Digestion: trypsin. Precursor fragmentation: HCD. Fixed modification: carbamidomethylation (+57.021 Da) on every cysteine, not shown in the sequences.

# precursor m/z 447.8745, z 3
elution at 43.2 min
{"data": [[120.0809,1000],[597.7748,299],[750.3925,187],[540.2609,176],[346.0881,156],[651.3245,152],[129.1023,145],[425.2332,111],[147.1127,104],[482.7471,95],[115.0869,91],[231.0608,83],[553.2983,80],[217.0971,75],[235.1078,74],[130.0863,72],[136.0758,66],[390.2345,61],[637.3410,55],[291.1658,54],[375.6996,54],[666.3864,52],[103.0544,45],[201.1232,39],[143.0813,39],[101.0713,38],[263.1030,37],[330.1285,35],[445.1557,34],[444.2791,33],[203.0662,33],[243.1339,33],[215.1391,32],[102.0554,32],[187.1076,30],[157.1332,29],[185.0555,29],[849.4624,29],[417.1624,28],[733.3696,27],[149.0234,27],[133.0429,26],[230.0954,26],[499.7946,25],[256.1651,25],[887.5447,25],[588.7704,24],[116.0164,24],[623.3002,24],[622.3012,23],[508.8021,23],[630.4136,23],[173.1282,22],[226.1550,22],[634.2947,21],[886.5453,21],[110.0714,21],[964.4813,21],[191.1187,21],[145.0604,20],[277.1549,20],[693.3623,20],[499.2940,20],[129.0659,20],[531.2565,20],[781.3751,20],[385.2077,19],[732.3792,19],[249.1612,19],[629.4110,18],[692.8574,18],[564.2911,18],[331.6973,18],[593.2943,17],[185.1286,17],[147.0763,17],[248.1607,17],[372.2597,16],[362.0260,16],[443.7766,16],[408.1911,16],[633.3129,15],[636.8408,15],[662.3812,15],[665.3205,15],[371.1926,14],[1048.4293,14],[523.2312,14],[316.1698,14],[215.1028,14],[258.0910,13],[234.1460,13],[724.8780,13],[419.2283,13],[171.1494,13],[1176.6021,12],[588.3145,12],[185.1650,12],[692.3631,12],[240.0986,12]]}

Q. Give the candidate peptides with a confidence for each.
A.
1. FDDDVVSRCTK (0.99)

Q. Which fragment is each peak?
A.
- 120.0809: immonium F
- 129.1023: y1-H2O
- 130.0863: y1-NH3
- 133.0429: immonium C(cam)
- 147.1127: y1
- 187.1076: internal-VS
- 203.0662: internal-DD-CO
- 215.1028: internal-DV
- 231.0608: internal-DD
- 235.1078: a2
- 248.1607: y2
- 263.1030: b2
- 330.1285: internal-DDV
- 346.0881: internal-DDD
- 375.6996: y6++
- 408.1911: y3
- 425.2332: y7++
- 445.1557: internal-DDDV
- 482.7471: y8++
- 531.2565: y9-H2O++
- 540.2609: y9++
- 564.2911: y4
- 588.7704: y10-H2O++
- 597.7748: y10++
- 633.3129: y5-H2O
- 634.2947: y5-NH3
- 651.3245: y5
- 732.3792: y6-H2O
- 733.3696: y6-NH3
- 750.3925: y6
- 849.4624: y7
- 964.4813: y8
Likely also present: AALEQPCEGSLTRPKK, charge 4, m/z 446.99; its peaks: b2 143.0813, b3 256.1651, y3 372.2597, b4 385.2077, y5 629.4110, y8 886.5453